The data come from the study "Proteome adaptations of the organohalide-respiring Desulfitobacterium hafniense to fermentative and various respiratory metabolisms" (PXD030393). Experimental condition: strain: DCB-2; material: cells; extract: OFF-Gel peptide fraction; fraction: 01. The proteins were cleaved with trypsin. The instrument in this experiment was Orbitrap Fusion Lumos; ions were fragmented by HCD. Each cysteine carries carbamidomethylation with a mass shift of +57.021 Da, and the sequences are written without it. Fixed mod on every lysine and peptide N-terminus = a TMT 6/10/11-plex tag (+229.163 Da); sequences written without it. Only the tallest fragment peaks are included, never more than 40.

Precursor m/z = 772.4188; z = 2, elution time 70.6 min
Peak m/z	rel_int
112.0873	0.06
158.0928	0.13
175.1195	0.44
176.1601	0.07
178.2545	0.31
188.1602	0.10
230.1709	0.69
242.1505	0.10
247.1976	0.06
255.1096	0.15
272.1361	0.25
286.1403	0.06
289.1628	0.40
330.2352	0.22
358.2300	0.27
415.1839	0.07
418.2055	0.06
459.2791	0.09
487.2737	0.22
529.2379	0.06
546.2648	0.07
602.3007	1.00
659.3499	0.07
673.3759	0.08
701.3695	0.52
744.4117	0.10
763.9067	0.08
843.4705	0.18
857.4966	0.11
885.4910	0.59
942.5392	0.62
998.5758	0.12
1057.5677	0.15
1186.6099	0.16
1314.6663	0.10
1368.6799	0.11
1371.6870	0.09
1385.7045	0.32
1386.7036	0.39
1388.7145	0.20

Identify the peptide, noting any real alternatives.
- QEDVALIQENR (99%)

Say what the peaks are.
imm R-17 112.0873
y1-17 158.0928
y1 175.1195
whole tag 230.1709
internal-IQ 242.1505
y2-17 272.1361
internal-DVA 286.1403
y2 289.1628
a1 330.2352
b1 358.2300
internal-EDVA 415.1839
y3 418.2055
a2 459.2791
b2 487.2737
y4-17 529.2379
y4 546.2648
b3 602.3007
y5 659.3499
a4 673.3759
b4 701.3695
precursor-17^2+ 763.9067
y7 843.4705
a6 857.4966
b6 885.4910
y8 942.5392
b7 998.5758
y9 1057.5677
y10 1186.6099

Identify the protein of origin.
DEAD/DEAH box helicase domain protein (Dhaf_3073, B8G035), residues 186 to 196.

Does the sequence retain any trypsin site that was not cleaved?
Missed sites: 0.

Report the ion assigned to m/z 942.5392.
Peak at m/z 942.5392, assigned y8: the last 8 residues (VALIQENR), charge 1+.

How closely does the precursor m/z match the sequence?
theoretical_mz=772.4175; error=+1.7 ppm.